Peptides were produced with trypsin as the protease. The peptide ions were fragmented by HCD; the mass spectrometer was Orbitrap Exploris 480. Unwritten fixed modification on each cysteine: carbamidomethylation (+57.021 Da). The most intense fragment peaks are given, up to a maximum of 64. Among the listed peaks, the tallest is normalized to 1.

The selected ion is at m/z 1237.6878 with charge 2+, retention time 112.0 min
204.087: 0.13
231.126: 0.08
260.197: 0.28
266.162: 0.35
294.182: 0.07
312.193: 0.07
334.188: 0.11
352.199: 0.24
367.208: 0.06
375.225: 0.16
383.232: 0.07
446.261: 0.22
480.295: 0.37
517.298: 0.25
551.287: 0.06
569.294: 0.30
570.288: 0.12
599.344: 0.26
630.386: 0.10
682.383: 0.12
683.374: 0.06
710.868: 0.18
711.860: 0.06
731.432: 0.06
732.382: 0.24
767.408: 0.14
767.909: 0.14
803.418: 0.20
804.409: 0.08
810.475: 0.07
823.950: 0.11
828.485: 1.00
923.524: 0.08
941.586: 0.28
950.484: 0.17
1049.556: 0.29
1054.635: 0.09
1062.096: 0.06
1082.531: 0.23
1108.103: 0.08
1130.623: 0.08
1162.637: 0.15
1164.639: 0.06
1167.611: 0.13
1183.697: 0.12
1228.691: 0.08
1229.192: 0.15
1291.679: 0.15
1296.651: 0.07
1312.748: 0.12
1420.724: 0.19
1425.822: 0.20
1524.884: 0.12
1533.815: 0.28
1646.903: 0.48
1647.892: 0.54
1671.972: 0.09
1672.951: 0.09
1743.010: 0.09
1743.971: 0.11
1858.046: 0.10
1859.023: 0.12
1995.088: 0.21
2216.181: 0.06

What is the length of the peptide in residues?
The peptide has 22 residues.

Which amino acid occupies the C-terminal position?
Lysine, written K.

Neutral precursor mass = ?
(m/z − 1.00728) × 2 = 2473.361 Da.

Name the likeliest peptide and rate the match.
LTHKHDAFVLEEILPTLAADLK (confidence 0.99)

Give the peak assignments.
260.197 is y2, 266.162 is int(HK), 294.182 is int(LPT-H2O), 312.193 is int(LPT), 334.188 is b3-H2O, 352.199 is b3, 367.208 is int(THK), 375.225 is y3, 383.232 is int(PTLA), 446.261 is y4, 480.295 is b4, 517.298 is y5, 569.294 is int(PTLAAD), 599.344 is b5-H2O, 630.386 is y6, 710.868 is b12²⁺, 731.432 is y7, 732.382 is b6, 767.408 is b13²⁺, 767.909 is b13²⁺+i, 803.418 is b7, 810.475 is y8-H2O, 823.950 is b14²⁺, 828.485 is y8, 950.484 is b8, 1049.556 is b9, 1062.096 is y19²⁺, 1108.103 is b20²⁺, 1130.623 is y20²⁺, 1162.637 is b10, 1164.639 is b21²⁺, 1183.697 is y11, 1228.691 is precursor-H2O²⁺, 1229.192 is precursor-H2O²⁺+i, 1291.679 is b11, 1312.748 is y12, 1420.724 is b12, 1425.822 is y13, 1524.884 is y14, 1533.815 is b13, 1646.903 is b14, 1671.972 is y15, 1743.010 is y16, 1858.046 is y17, 1995.088 is y18

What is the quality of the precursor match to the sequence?
The calculated value is m/z 1237.6863, and the resulting error is +1.2 ppm.

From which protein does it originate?
Vitellogenin (VG, Q27309), residues 602 to 623 (other genes whose proteins hold it: 1).

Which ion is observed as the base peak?
m/z 828.485, ion y8, the last 8 residues (PTLAADLK), charge 1+.